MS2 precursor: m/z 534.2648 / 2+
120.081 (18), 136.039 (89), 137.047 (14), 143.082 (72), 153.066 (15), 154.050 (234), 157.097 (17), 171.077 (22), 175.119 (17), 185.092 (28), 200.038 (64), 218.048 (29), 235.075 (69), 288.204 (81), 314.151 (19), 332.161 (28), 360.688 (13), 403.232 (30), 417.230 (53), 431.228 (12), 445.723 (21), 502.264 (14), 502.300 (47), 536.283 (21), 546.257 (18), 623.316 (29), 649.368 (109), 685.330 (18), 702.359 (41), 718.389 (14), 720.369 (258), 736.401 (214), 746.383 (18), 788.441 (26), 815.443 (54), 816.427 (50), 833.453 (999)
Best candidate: SM[+15.9949]PSFVDRI (99%)
PTMs: oxidation on M2 | Molecular formula: C46H74N12O15S | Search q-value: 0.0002 | From protein: Ubiquitin carboxyl-terminal hydrolase 16 (USP16, Q9Y5T5) | Protein positions: 350-358 | Organism: Homo sapiens | Precursor neutral mass: 1066.515 Da
Explained peaks:
120.081 imm. F
157.097 internal PS-CO
171.077 b2-CH4SO
185.092 internal PS
235.075 b2
288.204 y2
314.151 internal PSF-H2O
332.161 internal PSF
403.232 y3
417.230 y7²⁺
431.228 internal PSFV
502.264 p-CH4SO²⁺
502.300 y4
546.257 internal PSFVD
649.368 y5
702.359 internal PSFVDR
718.389 y6-H2O
736.401 y6
815.443 y7-H2O
816.427 y7-NH3
833.453 y7

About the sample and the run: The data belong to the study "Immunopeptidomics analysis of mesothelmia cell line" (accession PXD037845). The origin of the sample is Homo sapiens. The peptides were measured without protease digestion. Data acquired on Orbitrap Fusion.